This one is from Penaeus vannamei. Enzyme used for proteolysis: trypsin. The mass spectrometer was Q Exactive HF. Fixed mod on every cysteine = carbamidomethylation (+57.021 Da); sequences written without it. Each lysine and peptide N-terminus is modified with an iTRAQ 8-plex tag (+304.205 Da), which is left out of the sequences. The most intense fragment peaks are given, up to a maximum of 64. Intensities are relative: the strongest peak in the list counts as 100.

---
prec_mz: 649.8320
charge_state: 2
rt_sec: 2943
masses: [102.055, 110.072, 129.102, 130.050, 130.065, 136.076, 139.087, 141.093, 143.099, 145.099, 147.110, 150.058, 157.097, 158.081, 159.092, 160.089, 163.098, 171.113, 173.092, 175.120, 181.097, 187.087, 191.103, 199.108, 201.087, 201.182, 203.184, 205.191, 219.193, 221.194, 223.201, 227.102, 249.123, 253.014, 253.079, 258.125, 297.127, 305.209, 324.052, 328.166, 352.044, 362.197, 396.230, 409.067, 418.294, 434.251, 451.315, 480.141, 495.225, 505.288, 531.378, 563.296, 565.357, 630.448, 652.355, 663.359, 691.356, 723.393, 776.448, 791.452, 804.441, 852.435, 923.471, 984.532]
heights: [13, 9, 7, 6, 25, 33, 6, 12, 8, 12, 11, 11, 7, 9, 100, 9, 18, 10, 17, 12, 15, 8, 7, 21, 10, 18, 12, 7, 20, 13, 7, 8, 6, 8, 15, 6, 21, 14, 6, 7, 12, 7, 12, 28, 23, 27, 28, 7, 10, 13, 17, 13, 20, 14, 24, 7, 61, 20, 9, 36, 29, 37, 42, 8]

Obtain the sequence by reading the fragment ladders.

Converting the precursor at m/z 649.8320 (2+) to neutral mass gives 1297.649 Da.

y series | from C-terminus | start H2O + H+ (19.018):
y1 150.058: +131.040 = M
y2 297.127: +147.069 = F
y4 495.225: +198.098 = a gap that may be P + T (this step gives no order)
Gap between the last y ion and the whole peptide (MH+): 803.43 = unidentified residues

From a start of one proton (1.007), the b ions read from the N-terminal end:
b1 434.251: +433.244 = E with the terminal +304.21
b2 563.296: +129.045 = E
b3 691.356: +128.060 = Q
b4 804.441: +113.085 = L/I

Putting the steps together: EEQL<gap 198.098>FM. This is not a full sequence. L is written for L/I.

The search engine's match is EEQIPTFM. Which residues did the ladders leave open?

198.098 = PT (calculated 198.100)
Whole peptide: calculated 1297.653 Da, measured 1297.649.

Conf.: firm
Annotated peaks:
m/z 102.055: imm E
m/z 150.058: y1
m/z 297.127: y2
m/z 434.251: b1
m/z 495.225: y4
m/z 563.296: b2
m/z 663.359: a3
m/z 691.356: b3
m/z 776.448: a4
m/z 804.441: b4
m/z 984.532: b6-H2O